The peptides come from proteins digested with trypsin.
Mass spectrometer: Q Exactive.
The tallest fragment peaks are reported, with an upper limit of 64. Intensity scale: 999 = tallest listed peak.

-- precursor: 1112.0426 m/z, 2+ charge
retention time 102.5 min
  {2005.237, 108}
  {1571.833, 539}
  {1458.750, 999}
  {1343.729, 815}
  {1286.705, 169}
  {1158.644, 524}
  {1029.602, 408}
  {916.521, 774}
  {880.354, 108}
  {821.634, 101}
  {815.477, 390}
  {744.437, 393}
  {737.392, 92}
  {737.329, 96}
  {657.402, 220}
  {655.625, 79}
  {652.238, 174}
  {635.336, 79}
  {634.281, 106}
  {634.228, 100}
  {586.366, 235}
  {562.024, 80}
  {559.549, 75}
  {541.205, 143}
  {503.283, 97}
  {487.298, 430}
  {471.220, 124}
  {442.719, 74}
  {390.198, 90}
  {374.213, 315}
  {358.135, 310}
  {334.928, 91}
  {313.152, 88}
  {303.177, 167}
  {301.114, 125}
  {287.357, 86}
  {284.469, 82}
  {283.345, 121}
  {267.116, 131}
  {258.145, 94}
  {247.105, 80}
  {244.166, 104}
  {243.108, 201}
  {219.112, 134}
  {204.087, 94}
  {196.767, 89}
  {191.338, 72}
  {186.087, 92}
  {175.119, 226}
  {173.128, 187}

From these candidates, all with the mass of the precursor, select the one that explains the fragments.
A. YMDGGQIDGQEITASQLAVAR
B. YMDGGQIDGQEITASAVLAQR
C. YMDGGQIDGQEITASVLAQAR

B fits best. How many b and y ions does each candidate match? 13 for A, 17 for B and 14 for C.

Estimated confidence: secure, 99%
Peak annotations: 175.119 = y1; 186.087 = internal-GQ; 243.108 = internal-GGQ; 258.145 = internal-SAV; 267.116 = a2; 301.114 = internal-DGQ; 303.177 = y2; 358.135 = internal-DGGQ; 374.213 = y3; 487.298 = y4; 586.366 = y5; 634.228 = b6-H2O; 635.336 = y12-NH3²⁺; 652.238 = b6; 657.402 = y6; 744.437 = y7; 815.477 = y8; 880.354 = b8; 916.521 = y9; 1029.602 = y10; 1158.644 = y11; 1286.705 = y12; 1343.729 = y13; 1458.750 = y14; 1571.833 = y15